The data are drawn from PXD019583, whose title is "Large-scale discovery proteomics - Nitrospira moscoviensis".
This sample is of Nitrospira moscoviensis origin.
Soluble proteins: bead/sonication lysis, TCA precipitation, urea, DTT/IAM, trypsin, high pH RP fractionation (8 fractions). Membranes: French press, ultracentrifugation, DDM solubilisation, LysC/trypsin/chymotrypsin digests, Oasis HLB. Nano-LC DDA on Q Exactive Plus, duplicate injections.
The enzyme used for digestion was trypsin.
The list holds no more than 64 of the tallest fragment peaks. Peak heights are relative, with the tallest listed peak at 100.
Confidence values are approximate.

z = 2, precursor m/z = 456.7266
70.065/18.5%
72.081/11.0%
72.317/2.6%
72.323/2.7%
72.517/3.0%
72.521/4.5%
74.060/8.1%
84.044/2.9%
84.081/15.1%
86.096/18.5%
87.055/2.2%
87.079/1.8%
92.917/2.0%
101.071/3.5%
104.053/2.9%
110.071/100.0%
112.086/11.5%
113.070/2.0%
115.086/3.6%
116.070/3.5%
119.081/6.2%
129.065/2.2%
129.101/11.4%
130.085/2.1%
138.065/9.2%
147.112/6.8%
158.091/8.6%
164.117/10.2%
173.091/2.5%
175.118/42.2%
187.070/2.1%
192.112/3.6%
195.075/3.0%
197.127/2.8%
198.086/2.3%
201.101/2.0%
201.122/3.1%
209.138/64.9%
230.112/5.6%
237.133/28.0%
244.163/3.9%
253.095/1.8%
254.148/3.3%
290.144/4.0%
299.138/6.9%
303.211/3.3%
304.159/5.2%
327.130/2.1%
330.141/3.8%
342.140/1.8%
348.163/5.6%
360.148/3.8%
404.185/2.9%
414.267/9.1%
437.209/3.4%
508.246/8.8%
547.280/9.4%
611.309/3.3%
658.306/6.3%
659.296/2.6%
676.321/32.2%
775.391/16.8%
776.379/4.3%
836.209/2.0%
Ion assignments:
175.118: y1 +R
290.144: y2 +D
547.280: y5 +GLS
676.321: y6 +E
775.391: y7 +V
237.133: b2 +HV
158.091: y1-NH3
360.148: y3-NH3
658.306: y6-H2O
659.296: y6-NH3
348.163: b3-H2O
209.138: a2
187.070: internal-EG
201.122: internal-LS
72.081: imm(V)
84.044: imm(E-H2O)
86.096: imm(L/I)
110.071: imm(H)
112.086: imm(R-NH3)
Call: HVEGLSDR, probability 99%
PTMs: none; Molecular formula: C37H61N13O14; Calculated monoisotopic mass: 911.4461 Da; Share of listed intensity explained: 64%; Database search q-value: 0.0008; From protein: Bifunctional uridylyltransferase/uridylyl-removing enzyme (glnD, A0A0K2GAR8); Position in protein: 396-403; Neutral mass: 911.439 Da; Residues the ladder does not order: G4-S6